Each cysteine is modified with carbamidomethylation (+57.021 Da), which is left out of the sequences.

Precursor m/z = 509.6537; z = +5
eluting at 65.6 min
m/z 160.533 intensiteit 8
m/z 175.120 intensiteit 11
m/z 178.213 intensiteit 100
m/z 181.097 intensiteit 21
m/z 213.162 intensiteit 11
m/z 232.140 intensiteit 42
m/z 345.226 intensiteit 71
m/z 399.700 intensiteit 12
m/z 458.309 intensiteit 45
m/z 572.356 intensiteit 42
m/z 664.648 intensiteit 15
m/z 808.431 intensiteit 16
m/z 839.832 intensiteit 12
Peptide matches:
  YCQRPCDNLHLCK[+114.0429]LNLLGR: probable, 90%
PTMs: a diglycine remnant of ubiquitin on K13
Matched intensity: 52%
Bond coverage: 5 of 18
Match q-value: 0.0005
Protein: Zinc finger CCCH-type antiviral protein 1 (ZC3HAV1, Q7Z2W4)
Residues: 77-95
Protein's organism: Homo sapiens
Measured neutral mass: 2543.232 Da
Ion assignments: 175.120 [y1] | 232.140 [y2] | 345.226 [y3] | 458.309 [y4] | 572.356 [y5]

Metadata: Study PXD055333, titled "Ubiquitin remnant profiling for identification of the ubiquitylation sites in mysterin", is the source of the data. The sample derives from Homo sapiens. Recorded for this sample: strain: HEK293T; material: cells; extract: K-ε-GG ubiquitin remnant peptide enrichment. Digested with trypsin. For these measurements the instrument was Orbitrap Fusion Lumos and fragmentation was done by HCD.